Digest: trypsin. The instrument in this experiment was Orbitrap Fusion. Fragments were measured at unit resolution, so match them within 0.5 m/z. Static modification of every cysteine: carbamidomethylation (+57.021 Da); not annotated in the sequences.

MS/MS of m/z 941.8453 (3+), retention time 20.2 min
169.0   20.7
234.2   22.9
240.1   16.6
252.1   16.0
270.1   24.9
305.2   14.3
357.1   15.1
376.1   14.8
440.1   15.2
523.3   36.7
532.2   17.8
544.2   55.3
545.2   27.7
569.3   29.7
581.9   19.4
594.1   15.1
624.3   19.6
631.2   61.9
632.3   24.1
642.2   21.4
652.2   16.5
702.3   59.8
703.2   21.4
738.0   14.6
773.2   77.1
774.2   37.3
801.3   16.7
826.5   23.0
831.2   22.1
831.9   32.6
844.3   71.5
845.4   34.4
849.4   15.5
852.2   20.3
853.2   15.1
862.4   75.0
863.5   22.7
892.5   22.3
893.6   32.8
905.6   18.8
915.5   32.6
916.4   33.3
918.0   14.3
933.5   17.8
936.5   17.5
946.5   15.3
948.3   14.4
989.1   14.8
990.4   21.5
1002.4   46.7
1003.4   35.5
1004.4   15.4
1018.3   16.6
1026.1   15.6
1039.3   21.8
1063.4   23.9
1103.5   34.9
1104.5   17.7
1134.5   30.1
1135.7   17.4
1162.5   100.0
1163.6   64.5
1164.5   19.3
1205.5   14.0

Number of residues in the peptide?
Length: 31 residues.

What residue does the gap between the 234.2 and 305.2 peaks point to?
gap=71.0; residue=alanine (A); residue mass=71.0

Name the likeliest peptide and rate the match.
ITVVRPPAATGVPATSTTTSAAAASPAAASK [0.99]

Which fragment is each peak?
234.2  y2
305.2  y3
376.1  y4
544.2  y6
631.2  y7
702.3  y8
773.2  y9
844.3  y10
915.5  y11
1002.4  y12
1103.5  y13
831.9  y19 2+
569.3  b5
905.6  b9
1063.4  b11
532.2  b11 2+
1162.5  b12
581.9  b12 2+
990.4  b21 2+
1026.1  b22 2+
801.3  b17-H2O 2+
632.3  y7 iso1
703.2  y8 iso1
774.2  y9 iso1
845.4  y10 iso1
1003.4  y12 iso1
1104.5  y13 iso1
1163.6  b12 iso1